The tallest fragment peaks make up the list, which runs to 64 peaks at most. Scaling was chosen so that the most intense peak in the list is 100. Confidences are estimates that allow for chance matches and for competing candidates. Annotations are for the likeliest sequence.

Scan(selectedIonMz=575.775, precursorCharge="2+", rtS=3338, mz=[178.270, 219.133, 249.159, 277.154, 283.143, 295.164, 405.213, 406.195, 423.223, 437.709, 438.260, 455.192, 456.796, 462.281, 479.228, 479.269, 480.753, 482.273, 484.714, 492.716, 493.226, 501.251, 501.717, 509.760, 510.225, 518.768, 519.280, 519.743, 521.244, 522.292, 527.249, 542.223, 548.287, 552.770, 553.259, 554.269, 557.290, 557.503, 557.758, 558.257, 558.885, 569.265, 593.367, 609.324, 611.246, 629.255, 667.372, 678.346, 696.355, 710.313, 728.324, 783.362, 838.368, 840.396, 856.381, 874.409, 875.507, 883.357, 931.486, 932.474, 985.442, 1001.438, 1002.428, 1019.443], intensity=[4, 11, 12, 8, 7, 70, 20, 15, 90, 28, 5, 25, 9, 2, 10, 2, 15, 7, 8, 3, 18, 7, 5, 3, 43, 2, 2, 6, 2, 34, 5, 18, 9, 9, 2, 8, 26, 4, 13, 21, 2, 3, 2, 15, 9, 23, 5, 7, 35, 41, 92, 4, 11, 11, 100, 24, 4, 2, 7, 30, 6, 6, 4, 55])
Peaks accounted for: 295.164 is y2 +YL, 423.223 is y3 +Q, 522.292 is y4 +V, 609.324 is y5 +S, 696.355 is y6 +S, 455.192 is b3 +YYQ, 542.223 is b4 +S, 629.255 is b5 +S, 728.324 is b6 +V, 856.381 is b7 +Q, 1019.443 is b8 +Y, 277.154 is y2-H2O, 405.213 is y3-H2O, 406.195 is y3-NH3, 678.346 is y6-H2O, 611.246 is b5-H2O, 710.313 is b6-H2O, 838.368 is b7-H2O, 1001.438 is b8-H2O
Rank 1: YYQSSVQYL [almost certain, 99%]
PTMs: none | Formula: C54H75N11O17 | Calculated mass: 1149.5342 Da | Bonds covered: 6 of 8 | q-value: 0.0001 | Species: Homo sapiens | Residues whose order the peaks leave open: Y1-Q3

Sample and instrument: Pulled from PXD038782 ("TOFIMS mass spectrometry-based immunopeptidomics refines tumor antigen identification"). Taxon: Homo sapiens. HLA class I and II immunoaffinity purification (W6/32, Tü39, L243); peptides analysed in technical replicates on nanoElute-timsTOF Pro in PASEF mode with CID, or on Ultimate 3000-Orbitrap Fusion Lumos with CID/HCD, 90 min gradient. Take into account that no protease digestion was applied to these peptides. Fragmentation method: CID.